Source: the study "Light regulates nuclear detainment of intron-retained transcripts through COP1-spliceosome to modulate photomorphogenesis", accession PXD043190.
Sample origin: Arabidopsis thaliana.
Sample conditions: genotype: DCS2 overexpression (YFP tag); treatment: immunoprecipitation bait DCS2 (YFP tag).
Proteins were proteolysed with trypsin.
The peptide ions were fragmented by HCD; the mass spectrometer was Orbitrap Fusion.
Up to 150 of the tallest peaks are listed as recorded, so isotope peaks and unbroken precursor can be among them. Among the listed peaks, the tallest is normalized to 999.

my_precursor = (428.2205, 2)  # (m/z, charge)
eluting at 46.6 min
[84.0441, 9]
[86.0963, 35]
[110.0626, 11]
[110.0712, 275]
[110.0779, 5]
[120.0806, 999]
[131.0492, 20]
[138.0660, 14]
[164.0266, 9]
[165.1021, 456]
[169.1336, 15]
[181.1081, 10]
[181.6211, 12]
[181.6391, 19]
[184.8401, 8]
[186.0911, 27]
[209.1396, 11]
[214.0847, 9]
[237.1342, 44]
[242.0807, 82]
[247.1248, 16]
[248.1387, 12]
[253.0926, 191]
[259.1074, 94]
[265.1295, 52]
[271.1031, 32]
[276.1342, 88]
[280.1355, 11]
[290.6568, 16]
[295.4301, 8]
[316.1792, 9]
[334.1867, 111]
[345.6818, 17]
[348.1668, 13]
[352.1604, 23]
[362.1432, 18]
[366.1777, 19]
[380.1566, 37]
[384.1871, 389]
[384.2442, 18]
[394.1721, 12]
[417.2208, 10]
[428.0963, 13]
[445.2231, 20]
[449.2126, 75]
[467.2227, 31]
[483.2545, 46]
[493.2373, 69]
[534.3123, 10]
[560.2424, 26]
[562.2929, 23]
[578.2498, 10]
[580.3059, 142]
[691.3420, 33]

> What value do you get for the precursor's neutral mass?
Multiplying (m/z − 1.00728) by 2 gives a neutral mass of 854.426 Da.

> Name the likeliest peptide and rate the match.
FQPVHDL (confidence 0.95)

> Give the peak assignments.
Q-17 immonium at 84.0441 | L/I immonium at 86.0963 | H immonium at 110.0712 | F immonium at 120.0806 | internal-VH-28 at 209.1396 | internal-VH at 237.1342 | y2 at 247.1248 | a2 at 248.1387 | internal-HD at 253.0926 | b2-17 at 259.1074 | b2 at 276.1342 | y5(2+) at 290.6568 | internal-PVH at 334.1867 | y6-18(2+) at 345.6818 | internal-VHD at 352.1604 | y3-18 at 366.1777 | y3 at 384.1871 | internal-PVHD at 449.2126 | y4 at 483.2545 | y5-18 at 562.2929 | y5 at 580.3059 | y6-17 at 691.3420

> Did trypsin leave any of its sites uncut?
Missed cleavages: none.

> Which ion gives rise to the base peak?
The ion observed at m/z 120.0806 is F immonium. It represents the immonium ion of phenylalanine.